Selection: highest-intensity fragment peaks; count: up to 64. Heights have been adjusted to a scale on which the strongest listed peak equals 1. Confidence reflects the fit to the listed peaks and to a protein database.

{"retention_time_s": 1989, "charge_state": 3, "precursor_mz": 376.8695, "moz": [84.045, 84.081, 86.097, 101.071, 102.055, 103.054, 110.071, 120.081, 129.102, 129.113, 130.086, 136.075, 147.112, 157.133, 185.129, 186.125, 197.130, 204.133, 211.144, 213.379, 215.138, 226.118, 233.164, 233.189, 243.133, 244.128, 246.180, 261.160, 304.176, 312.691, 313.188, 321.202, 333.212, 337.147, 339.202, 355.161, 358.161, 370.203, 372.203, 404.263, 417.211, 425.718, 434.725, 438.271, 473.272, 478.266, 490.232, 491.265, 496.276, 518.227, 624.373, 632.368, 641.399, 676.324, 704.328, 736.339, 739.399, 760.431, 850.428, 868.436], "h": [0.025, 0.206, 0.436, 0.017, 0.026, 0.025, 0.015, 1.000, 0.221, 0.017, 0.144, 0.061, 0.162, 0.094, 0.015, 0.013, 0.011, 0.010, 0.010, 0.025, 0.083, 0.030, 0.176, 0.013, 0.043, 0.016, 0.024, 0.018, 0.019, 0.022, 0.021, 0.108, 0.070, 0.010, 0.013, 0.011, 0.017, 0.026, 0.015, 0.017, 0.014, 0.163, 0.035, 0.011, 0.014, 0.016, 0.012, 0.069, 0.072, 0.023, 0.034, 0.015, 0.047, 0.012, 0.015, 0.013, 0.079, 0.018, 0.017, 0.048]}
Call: FLEDKYSVK [0.99]
PTMs: none
Monoisotopic mass: 1127.5863 Da
Backbone bonds with an ion: 8 of 8
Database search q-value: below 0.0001
Order not fixed by the main ion series: none
Interpreted peaks: 120.081 (imm(F)), 86.097 (imm(L/I)), 129.102 (y1-H2O), 84.081 (imm(K-NH3)), 233.164 (a2), 425.718 (y7-H2O²⁺), 147.112 (y1), 130.086 (y1-NH3), 215.138 (LE-CO internal), 739.399 (y6), 496.276 (y4), 333.212 (y3), 491.265 (y8²⁺), 136.075 (imm(Y)), 868.436 (y7), 243.133 (LE internal), 434.725 (y7²⁺), 624.373 (y5), 370.203 (y6²⁺), 102.055 (imm(E)), 84.045 (imm(E-H2O)), 246.180 (y2), 312.691 (y5²⁺), 304.176 (y5-NH3²⁺), 261.160 (b2), 850.428 (y7-H2O), 358.161 (LED internal), 244.128 (DK internal), 478.266 (y4-H2O)

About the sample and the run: The sample derives from Maribacter sp. MAR_2009_72. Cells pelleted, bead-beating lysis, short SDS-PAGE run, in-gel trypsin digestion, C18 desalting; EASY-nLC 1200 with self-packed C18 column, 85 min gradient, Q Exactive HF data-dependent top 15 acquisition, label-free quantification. Recorded for this sample: strain: MAR_2009_72 (DSM 29384); material: cells; medium: HaHa_100V with 0.3 g/L casamino acids; treatment: galactose; dose: 2 g/L; time: harvest at OD600 0.25. enzyme=trypsin. The spectra come from Q Exactive HF, and fragmentation was by HCD.